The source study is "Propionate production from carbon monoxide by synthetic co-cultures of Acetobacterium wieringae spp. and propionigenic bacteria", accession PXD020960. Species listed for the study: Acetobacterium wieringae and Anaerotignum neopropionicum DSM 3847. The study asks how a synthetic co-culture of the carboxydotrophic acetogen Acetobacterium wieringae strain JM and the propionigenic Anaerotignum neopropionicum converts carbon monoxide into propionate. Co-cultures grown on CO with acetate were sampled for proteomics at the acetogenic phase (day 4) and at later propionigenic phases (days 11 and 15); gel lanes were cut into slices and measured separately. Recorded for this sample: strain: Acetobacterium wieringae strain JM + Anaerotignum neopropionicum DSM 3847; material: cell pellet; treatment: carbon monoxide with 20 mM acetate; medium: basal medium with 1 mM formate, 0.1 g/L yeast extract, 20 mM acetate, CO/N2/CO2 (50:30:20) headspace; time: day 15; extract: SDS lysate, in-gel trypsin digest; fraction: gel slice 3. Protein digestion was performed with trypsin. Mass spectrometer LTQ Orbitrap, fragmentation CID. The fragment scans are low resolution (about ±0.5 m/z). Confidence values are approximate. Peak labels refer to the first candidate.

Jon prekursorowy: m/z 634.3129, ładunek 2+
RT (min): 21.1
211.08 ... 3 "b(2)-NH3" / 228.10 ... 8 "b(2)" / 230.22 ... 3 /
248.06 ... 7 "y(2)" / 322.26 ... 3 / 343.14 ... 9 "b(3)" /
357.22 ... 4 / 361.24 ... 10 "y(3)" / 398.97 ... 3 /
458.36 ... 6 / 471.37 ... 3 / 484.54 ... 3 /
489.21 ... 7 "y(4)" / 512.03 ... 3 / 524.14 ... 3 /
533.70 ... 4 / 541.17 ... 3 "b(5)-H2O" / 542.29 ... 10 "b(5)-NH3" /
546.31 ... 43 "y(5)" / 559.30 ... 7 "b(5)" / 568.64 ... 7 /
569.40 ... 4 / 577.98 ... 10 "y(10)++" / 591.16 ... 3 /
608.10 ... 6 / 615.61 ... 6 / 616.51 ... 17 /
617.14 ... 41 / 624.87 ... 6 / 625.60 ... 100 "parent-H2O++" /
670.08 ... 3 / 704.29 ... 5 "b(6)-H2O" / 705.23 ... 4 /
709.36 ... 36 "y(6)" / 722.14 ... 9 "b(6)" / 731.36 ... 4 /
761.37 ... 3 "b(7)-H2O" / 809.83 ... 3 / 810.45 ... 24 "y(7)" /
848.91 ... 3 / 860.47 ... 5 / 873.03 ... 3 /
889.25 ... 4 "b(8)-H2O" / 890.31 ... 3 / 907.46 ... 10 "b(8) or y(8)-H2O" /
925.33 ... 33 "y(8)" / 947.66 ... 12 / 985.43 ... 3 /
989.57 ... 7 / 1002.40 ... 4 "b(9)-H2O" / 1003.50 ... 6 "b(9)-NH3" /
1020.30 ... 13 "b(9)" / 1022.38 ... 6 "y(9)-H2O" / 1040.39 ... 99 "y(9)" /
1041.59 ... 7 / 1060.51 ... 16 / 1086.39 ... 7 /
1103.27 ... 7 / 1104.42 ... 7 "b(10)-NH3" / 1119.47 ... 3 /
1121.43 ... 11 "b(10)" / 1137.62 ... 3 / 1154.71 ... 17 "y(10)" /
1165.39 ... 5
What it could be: {"INDDTYGQLTK": 0.99}
Modifications: none
Chemical formula: C54H86N14O21
Intensity explained: 70%
Backbone bonds with an ion: 10 of 10
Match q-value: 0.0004
Measured neutral mass: 1266.611 Da
Peptide ends: one end was not made by the enzyme
Order taken from the database: none